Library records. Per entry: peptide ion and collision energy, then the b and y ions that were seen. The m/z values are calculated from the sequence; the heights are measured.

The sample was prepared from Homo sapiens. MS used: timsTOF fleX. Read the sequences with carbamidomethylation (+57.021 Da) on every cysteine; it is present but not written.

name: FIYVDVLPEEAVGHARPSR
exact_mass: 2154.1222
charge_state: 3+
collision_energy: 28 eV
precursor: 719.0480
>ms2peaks
	[1205.609, 25] [b10]
	[1079.570, 15] [y10]
	[950.528, 100] [y9]
	[879.491, 28] [y8]
	[780.422, 99] [y7]
	[475.768, 67] [y9(2+)]
	[440.249, 66] [y8(2+)]
	[390.715, 61] [y7(2+)]
END

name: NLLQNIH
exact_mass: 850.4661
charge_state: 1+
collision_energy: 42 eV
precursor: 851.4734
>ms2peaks
	[737.430, 49] [y6]
	[696.404, 100] [b6]
	[624.346, 79] [y5]
	[583.320, 89] [b5]
	[511.262, 63] [y4]
	[469.277, 55] [b4]
	[383.204, 58] [y3]
	[269.161, 82] [y2]
END

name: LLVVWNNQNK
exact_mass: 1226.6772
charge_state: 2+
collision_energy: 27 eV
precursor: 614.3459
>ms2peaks
	[1114.600, 66] [y9]
	[1081.579, 73] [b9]
	[1001.516, 76] [y8]
	[902.448, 71] [y7]
	[803.379, 85] [y6]
	[617.300, 100] [y5]
END

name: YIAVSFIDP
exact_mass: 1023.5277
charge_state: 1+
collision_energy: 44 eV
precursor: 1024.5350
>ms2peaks
	[909.472, 75] [b8]
	[794.445, 100] [b7]
	[748.388, 19] [y7]
	[681.361, 41] [b6]
	[677.350, 52] [y6]
	[578.282, 64] [y5]
	[534.292, 19] [b5]
	[491.250, 71] [y4]
	[447.260, 43] [b4]
	[348.192, 35] [b3]
	[277.155, 64] [b2]
	[231.098, 81] [y2]
END

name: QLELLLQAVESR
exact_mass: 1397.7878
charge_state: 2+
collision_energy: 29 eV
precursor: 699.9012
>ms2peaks
	[1157.652, 85] [y10]
	[1028.610, 50] [y9]
	[915.526, 100] [y8]
	[689.358, 74] [y6]
	[561.299, 74] [y5]
	[371.193, 85] [b3]
	[262.151, 74] [y2]
END

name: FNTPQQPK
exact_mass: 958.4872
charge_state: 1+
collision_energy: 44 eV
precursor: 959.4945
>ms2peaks
	[716.336, 89] [b6]
	[698.383, 100] [y6]
	[597.336, 46] [y5]
	[588.278, 65] [b5]
	[500.283, 61] [y4]
END

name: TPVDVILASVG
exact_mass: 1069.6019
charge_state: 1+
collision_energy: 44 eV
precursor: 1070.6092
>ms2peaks
	[995.577, 21] [b10]
	[896.509, 43] [b9]
	[809.477, 100] [b8]
	[738.440, 33] [b7]
	[625.356, 76] [b6]
	[559.345, 29] [y6]
	[512.271, 80] [b5]
END